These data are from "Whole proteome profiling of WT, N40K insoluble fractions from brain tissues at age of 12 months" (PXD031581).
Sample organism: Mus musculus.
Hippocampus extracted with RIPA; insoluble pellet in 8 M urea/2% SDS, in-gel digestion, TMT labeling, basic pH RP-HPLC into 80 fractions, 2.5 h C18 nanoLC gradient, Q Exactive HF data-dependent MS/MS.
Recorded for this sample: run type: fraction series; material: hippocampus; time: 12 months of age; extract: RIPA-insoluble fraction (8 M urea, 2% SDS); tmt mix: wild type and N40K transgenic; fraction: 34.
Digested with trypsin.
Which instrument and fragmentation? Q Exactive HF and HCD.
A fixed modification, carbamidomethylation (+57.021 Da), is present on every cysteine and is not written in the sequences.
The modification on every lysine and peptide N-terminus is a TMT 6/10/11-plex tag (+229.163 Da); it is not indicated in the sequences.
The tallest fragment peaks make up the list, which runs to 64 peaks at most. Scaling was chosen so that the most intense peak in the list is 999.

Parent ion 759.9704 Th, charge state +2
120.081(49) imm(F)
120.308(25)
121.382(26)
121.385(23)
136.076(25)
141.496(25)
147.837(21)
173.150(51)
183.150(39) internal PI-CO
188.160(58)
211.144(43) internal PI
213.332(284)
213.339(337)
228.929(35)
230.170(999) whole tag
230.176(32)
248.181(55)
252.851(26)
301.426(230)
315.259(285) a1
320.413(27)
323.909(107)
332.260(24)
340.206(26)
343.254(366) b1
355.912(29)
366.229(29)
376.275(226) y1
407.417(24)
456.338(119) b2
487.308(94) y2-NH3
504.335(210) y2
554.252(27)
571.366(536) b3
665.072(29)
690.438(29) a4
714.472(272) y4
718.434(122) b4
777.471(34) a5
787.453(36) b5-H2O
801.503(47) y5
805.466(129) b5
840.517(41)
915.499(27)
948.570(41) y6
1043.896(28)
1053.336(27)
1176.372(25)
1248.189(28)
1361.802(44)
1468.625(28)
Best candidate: LLDFSPIQK (confidence 99%)
PTMs: only the fixed ones
Formula: C66[13C]8H121N13[15N]2O18
Calculated mass: 1517.9223 Da
Precursor error: +2.6 ppm
Bond coverage: 7 of 8
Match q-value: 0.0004
From protein: X-linked retinitis pigmentosa GTPase regulator (Rpgr, Q9R0X5)
Position in protein: 514-522
Taxon: Mus musculus